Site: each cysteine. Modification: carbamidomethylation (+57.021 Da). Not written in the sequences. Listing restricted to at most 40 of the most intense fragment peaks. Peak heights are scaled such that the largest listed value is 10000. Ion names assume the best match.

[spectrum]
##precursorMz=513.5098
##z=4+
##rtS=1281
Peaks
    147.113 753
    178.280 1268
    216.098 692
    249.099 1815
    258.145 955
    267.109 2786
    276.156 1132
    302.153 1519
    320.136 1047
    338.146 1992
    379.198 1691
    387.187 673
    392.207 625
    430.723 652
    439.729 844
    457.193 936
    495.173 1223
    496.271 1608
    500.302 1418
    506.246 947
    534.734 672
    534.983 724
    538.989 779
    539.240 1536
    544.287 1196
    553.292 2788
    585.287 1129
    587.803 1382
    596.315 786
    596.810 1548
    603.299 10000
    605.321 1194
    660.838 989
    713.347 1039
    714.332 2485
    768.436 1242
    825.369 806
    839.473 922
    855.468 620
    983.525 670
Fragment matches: 147.113 y1 | 276.156 y2 | 506.246 y4 | 603.299 y5 | 302.153 y5++ | 267.109 b2 | 338.146 b3 | 439.729 b8++ | 496.271 b9++ | 553.292 b10++ | 596.810 b11++ | 660.838 b12++ | 258.145 y2-H2O | 387.187 y3-H2O | 585.287 y5-H2O | 713.347 y6-H2O | 714.332 y6-NH3 | 249.099 b2-H2O | 320.136 b3-H2O | 430.723 b8-H2O++ | 544.287 b10-H2O++ | 587.803 b11-H2O++ | 216.098 int. SQ | 457.193 int. PTEE
Top hit: EHAPIRSSLNSQQPTEEK
Match confidence: 99%
Mods: none
Molecular formula: C85H139N27O32
Precursor error: +1.0 ppm
Bond coverage: 11 of 17
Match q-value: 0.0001
Protein match: E3 ubiquitin-protein ligase MYCBP2 (MYCBP2, O75592)
Location: 3064-3081
Taxon: Homo sapiens

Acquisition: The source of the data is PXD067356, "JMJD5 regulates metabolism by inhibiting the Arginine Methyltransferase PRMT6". Species listed for the study: Homo sapiens and Mus musculus. Recorded for this sample: genotype: JMJD5 wild type. Protease: trypsin. Acquisition: HCD on Orbitrap Fusion Lumos.